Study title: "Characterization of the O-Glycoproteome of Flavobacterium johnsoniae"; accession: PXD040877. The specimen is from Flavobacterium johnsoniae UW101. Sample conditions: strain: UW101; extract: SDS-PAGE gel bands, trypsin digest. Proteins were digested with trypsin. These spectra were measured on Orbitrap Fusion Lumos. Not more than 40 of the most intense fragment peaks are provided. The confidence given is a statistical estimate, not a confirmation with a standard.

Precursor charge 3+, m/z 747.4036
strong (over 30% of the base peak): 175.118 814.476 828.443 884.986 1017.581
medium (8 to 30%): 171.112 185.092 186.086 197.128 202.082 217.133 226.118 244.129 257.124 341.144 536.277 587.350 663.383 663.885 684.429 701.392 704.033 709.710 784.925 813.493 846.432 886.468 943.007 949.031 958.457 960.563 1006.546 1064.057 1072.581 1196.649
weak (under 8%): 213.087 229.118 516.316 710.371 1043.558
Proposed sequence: IN[Deamidated]DKLSQDRANAVLNALVER (prob. 0.99)
Calculated mass: 2239.1921 Da
Precursor error: -1.4 ppm
Share of listed intensity explained: 65%
Bonds covered: 13 of 19
Protein: OmpA/MotB domain protein (Fjoh_0697, A5FM39)
Precursor neutral mass: 2239.189 Da
Order not fixed by the main ion series: Q7-D8, A10-V13, L17-E19
Fragment annotation:
175.118 → y1
516.316 → y4
587.350 → y5
701.392 → y6
814.476 → y7
663.383 → y12++
784.925 → y14++
828.443 → y15++
884.986 → y16++
949.031 → y17++
1006.546 → y18++
1064.057 → y19++
709.710 → y19+++
229.118 → b2
536.277 → b9++
171.112 → internal AV
186.086 → internal AN
244.129 → internal DK
257.124 → internal ANA
663.885 → y12++ isotope